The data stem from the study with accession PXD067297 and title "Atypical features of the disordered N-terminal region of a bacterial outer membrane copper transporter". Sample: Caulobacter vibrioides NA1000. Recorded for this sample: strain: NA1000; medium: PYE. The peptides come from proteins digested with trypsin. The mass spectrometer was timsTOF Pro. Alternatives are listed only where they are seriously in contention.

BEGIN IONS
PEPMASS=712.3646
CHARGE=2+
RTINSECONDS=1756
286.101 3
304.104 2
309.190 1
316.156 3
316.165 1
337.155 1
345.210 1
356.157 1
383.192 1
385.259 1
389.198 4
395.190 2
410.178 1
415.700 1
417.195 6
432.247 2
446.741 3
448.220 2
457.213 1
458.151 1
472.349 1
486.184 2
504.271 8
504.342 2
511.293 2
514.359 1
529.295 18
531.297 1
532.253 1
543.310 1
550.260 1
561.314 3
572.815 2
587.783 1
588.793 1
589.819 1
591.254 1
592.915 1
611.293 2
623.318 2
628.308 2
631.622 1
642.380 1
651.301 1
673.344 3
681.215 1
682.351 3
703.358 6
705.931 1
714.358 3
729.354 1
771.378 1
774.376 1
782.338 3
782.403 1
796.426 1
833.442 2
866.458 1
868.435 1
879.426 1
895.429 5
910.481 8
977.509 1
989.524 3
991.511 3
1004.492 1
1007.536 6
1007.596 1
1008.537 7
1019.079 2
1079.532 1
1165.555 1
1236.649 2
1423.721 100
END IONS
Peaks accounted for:
m/z 286.101: b3-H2O+
m/z 345.210: y3+
m/z 383.192: int PSPT
m/z 417.195: b4+
m/z 432.247: y4+
m/z 446.741: y8-H2O++
m/z 448.220: b8++
m/z 504.271: y9++
m/z 511.293: y5-H2O+
m/z 529.295: y5+
m/z 588.793: b11++
m/z 623.318: a6+
m/z 642.380: y6+
m/z 651.301: b6+
m/z 703.358: precursor-H2O++
m/z 782.338: b7+
m/z 895.429: b8+
m/z 910.481: y8+
m/z 989.524: y9-H2O+
m/z 1007.536: y9+
m/z 1008.537: y9+ 13C
m/z 1079.532: b10+
m/z 1423.721: precursor+
Suggested sequence: STDLPHMIPSPTK
Chance of being right: 0.99
PTMs: none | Calculated monoisotopic mass: 1422.7177 Da | Intensity explained: 70% | Bonds covered: 8 of 12 | Source protein: 3-mercaptopyruvate sulfurtransferase (CCNA_01492, A0A0H3C879) | Measured neutral mass: 1422.715 Da | Peptide ends: one end was not made by the enzyme